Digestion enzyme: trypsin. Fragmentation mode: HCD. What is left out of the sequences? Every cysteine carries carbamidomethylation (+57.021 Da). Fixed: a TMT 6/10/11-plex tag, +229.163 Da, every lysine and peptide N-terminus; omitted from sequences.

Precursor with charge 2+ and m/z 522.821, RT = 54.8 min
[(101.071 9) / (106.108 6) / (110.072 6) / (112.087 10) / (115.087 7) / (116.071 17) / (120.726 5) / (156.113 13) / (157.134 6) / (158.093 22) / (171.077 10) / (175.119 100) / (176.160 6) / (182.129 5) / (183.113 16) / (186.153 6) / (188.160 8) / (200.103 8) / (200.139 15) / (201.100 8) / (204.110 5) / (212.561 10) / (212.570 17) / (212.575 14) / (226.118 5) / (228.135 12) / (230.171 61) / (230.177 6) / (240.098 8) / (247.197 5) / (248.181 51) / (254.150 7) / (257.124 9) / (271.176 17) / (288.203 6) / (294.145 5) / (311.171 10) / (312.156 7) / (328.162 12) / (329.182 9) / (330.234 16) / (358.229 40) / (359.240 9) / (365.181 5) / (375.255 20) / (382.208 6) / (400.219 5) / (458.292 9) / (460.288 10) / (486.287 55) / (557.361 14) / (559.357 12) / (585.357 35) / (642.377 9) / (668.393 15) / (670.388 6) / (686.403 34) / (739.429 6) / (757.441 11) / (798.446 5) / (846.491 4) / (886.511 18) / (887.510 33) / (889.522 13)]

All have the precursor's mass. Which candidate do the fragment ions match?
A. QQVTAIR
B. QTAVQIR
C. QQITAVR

Best fit: A
Looking at matched b and y ions, we get 10 for A, 4 for B and 4 for C.

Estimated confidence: 0.99
Ions assigned: 101.071 imm. Q; 112.087 imm. R-NH3; 158.093 y1-NH3; 175.119 y1; 200.139 internal QV-CO; 228.135 internal QV; 230.171 tag ion; 271.176 y2-NH3; 288.203 y2; 311.171 internal QVT-H2O; 329.182 internal QVT; 330.234 a1; 358.229 b1; 359.240 y3; 400.219 internal QVTA; 458.292 a2; 460.288 y4; 486.287 b2; 557.361 a3; 559.357 y5; 585.357 b3; 668.393 b4-H2O; 670.388 y6-NH3; 686.403 b4; 739.429 b5-H2O; 757.441 b5